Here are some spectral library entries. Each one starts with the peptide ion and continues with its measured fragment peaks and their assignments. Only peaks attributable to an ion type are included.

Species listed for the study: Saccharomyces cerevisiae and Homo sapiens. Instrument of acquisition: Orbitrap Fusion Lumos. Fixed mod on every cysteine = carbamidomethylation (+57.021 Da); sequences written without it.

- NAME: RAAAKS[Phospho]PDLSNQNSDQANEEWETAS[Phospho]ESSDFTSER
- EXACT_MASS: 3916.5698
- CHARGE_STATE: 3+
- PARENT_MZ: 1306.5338
#mass/charge,abundance,ion
1298.551,100,y12-H3PO4
498.315,98,b5
567.338,83,b6-H3PO4
1197.507,77,y11-H3PO4
639.312,68,y5
1428.598,55,y13-H3PO4 13C
1613.676,51,y14-H3PO4
928.403,50,y8
1427.597,50,y13-H3PO4
1126.468,46,y10-H3PO4
1057.443,36,y9
779.417,34,b8-H3PO4
841.372,33,y7
990.473,31,b9
175.119,30,y1
492.242,29,y4
391.195,27,y3
1743.721,27,y15-H3PO4 13C
877.396,26,b8
370.221,25,b4
228.146,23,b2
754.338,21,y6
1397.528,20,y12 13C
1396.529,19,y12
892.502,19,b9-H3PO4
1039.447,16,b19++
201.124,16,int. LS
1224.445,16,y10
1871.763,16,y16-H3PO4
299.184,16,b3
1742.730,15,y15-H3PO4
818.360,14,b15++
1537.744,13,b15-H3PO4
1725.706,12,y30-H3PO4++
1093.576,12,b11-H3PO4
Chance of being right: 98%

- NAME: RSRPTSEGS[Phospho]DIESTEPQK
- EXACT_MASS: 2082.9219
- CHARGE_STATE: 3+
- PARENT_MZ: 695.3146
#mass/charge,abundance,ion
662.658,100,precursor-H3PO4+++
807.873,44,b15-H3PO4++
372.225,34,y3
528.249,19,b10-H3PO4++
226.119,12,int. PQ
649.312,9,b12-H3PO4++
689.646,8,precursor-NH3+++
470.735,8,b9-H3PO4++
920.430,7,b17-H3PO4++
856.865,7,b15++
258.145,5,y2-NH3
931.477,5,y8
818.393,4,y7
577.238,4,b10++
848.357,4,b15-NH3++
698.299,4,b12++
689.310,3,precursor-H2O+++
743.349,3,b14-H3PO4++
633.779,3,b11++
847.859,3,b15-H2O++
198.124,3,int. PQ-CO
400.243,3,b3
692.829,3,b13-H3PO4++
275.172,3,y2
1046.497,3,y9
783.338,3,b14-H2O++
407.713,2,b7++
584.791,2,b11-H3PO4++
354.215,2,y3-H2O
689.355,2,y6
257.162,2,y2-H2O
355.199,2,y3-NH3
Chance of being right: 85%
Other possibilities: RSRPTS[Phospho]EGSDIESTEPQK, 10%; RSRPT[Phospho]SEGSDIESTEPQK, 5%

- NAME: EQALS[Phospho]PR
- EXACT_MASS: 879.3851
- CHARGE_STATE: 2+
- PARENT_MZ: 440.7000
#mass/charge,abundance,ion
525.316,100,y5-H3PO4
272.173,81,y2
240.099,54,b2-H2O
454.279,50,y4-H3PO4
341.194,27,y3-H3PO4
311.136,22,b3-H2O
623.293,21,y5
175.120,15,y1
102.055,12,a1
258.110,7,b2
255.146,5,y2-NH3
367.175,5,y6-H2O++
276.631,4,y4++
552.257,4,y4
734.323,4,y6-NH3
112.087,4,imm(R-NH3)
263.162,4,y5-H3PO4++
227.643,3,y4-H3PO4++
241.083,3,b2-NH3
Chance of being right: 99%